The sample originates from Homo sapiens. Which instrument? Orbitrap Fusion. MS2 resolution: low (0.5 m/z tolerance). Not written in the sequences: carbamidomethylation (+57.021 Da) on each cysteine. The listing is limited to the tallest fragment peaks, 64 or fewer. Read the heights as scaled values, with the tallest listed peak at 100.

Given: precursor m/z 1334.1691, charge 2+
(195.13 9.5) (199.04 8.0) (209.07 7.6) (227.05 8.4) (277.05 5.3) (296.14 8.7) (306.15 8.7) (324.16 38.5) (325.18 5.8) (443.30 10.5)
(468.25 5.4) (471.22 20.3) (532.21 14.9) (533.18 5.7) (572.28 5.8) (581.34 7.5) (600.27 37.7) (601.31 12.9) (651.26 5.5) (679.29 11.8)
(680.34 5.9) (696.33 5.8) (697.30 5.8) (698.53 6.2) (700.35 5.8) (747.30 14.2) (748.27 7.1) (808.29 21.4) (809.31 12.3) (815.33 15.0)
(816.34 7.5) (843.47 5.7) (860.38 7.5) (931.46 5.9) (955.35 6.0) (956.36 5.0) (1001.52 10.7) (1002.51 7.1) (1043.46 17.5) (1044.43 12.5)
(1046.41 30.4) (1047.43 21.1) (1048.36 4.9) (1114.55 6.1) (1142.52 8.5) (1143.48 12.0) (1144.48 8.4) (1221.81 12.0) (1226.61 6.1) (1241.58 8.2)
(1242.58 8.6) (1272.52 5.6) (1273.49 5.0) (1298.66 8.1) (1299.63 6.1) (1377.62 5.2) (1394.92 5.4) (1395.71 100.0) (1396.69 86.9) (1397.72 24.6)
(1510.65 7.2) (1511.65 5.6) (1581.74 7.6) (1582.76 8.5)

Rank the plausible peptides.
EPPPEFEFIADPPSISAFDLDVVK(+8.01)
Certainty: very high, 99%
Other possibilities: n/a

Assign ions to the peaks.
a2 199.04, b2-H2O 209.07, b2 227.05, a3 296.14, b3-H2O 306.15, b3 324.16, y4 468.25, b5-H2O 532.21, b5-H2O M+1 533.18, y5 581.34, b6-H2O or y6-NH3 679.29, y6 696.33, y13++ 698.53, b7-H2O 808.29, b7-H2O M+1 809.31, y7 843.47, b8-H2O 955.35, y9 1001.52, y9 M+1 1002.51, y10 1114.55, b11 1272.52, b11 M+1 1273.49, y12 1298.66, y12 M+1 1299.63, y13-H2O 1377.62, y13 1395.71, y13 M+1 1396.69, y14 1510.65, y14 M+1 1511.65, y15 1581.74, y15 M+1 1582.76

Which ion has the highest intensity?
Peak at m/z 1395.71, assigned y13: the last 13 residues (PPSISAFDLDVVK), charge 1+.

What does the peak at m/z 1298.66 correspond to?
What appears at m/z 1298.66 is y12, namely the last 12 residues (PSISAFDLDVVK), charge 1+.

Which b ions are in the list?
b2, b3 and b11.